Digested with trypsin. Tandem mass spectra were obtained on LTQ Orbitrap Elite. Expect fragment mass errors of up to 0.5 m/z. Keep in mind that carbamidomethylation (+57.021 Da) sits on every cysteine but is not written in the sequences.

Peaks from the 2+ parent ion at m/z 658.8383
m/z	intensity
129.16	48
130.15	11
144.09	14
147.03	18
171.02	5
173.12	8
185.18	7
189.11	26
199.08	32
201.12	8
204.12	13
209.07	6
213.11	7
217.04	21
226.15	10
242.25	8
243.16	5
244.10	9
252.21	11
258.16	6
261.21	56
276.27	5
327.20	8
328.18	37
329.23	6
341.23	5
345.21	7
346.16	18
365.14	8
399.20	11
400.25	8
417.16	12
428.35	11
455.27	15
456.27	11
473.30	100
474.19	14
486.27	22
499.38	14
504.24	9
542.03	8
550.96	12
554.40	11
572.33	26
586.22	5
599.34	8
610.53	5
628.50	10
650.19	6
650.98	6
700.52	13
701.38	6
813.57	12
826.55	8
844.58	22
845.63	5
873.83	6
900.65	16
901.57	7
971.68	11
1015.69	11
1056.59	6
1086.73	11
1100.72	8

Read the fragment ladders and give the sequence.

Since the precursor at m/z 658.8383 has charge 2+, its neutral mass is 1315.662 Da.

y series (read from the C-terminus; start 19.018, water plus a proton):
y1 147.03: +128.01 = K/Q
y2 261.21: +114.18 = N
y4 473.30: +212.09 = a gap consistent with D + P, or L/I + V
y5 572.33: +99.03 = V
y6 700.52: +128.19 = K/Q
y7 813.57: +113.05 = L/I
y8 900.65: +87.08 = S
y9 971.68: +71.03 = A
y10 1100.72: +129.04 = E
From the last y ion to the whole peptide (MH+): 215.95 = a gap consistent with D + T, or E + S

b series, read from the N-terminus, starting from a proton (1.007):
b2 217.04: +216.03 = a gap consistent with D + T, or E + S
b3 346.16: +129.12 = E
b4 417.16: +71.00 = A
b5 504.24: +87.08 = S
b 844.58: +340.34 = a gap, left open
b 1056.59: +212.01 = a gap consistent with D + P, or L/I + V
From the last b ion to the whole peptide (MH+, less water): 242.07 = a gap consistent with E + L/I, or K/Q + N

From these steps alone: <216.03>EASL(K/Q)V<212.01>N(K/Q). L stands for leucine or isoleucine, which have the same mass.

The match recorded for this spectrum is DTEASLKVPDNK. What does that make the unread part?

216.03 = DT (calculated 216.075)
212.01 = PD (calculated 212.080)
Total: 1315.662 Da calculated, 1315.662 Da from the precursor.

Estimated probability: 99%
Assigned peaks:
  129.16 y1-H2O
  147.03 y1
  189.11 a2
  199.08 b2-H2O
  217.04 b2
  244.10 y2-NH3
  261.21 y2
  328.18 b3-H2O
  346.16 b3
  399.20 b4-H2O
  417.16 b4
  455.27 y4-H2O
  473.30 y4
  474.19 y4 iso1
  486.27 b5-H2O
  504.24 b5
  542.03 y10-H2O 2+
  550.96 y10 2+
  554.40 y5-H2O
  572.33 y5
  599.34 b6-H2O
  700.52 y6
  701.38 y6 iso1
  813.57 y7
  826.55 b8-H2O
  844.58 b8
  845.63 b8 iso1
  900.65 y8
  901.57 y8 iso1
  971.68 y9
  1056.59 b10
  1100.72 y10